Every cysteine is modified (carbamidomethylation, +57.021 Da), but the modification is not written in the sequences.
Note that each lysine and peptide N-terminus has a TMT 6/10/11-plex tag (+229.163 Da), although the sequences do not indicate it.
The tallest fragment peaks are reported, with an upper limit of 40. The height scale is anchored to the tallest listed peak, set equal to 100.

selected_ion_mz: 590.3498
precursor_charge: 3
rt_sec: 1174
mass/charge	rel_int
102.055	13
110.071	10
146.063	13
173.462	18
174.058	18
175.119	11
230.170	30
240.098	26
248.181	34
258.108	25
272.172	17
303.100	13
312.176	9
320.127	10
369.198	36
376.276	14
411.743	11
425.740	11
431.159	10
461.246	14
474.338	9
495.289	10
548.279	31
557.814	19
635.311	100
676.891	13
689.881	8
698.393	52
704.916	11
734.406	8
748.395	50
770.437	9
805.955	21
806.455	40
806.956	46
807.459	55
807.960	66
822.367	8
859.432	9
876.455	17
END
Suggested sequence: MMSNEITKK, highly likely, 90%
Modified residues: only the fixed ones
Formula: C68[13C]12H140N15[15N]3O21S2
Theoretical neutral mass: 1768.0195 Da
Share of listed intensity explained: 9%
Bonds covered: 3 of 8
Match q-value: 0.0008
Source protein: Isoform 3 of Dynein axonemal heavy chain 12 (DNAH12, Q6ZR08-3)
Observed mass: 1768.028 Da
Peak assignments:
376.276	y1
474.338	y4^2
704.916	y8^2
822.367	b5
102.055	imm(E)
230.170	intact tag

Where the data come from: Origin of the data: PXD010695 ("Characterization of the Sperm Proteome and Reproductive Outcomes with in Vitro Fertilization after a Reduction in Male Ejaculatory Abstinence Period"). Organism of origin: Homo sapiens. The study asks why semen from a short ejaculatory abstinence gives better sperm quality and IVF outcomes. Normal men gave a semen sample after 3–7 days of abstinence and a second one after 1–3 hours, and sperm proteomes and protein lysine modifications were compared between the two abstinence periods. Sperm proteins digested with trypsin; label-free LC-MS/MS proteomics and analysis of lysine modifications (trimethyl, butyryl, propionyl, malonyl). Sample details: material: sperm from semen; clinical group: normal. Proteins were cut into peptides with trypsin. Measured on Orbitrap Fusion (HCD).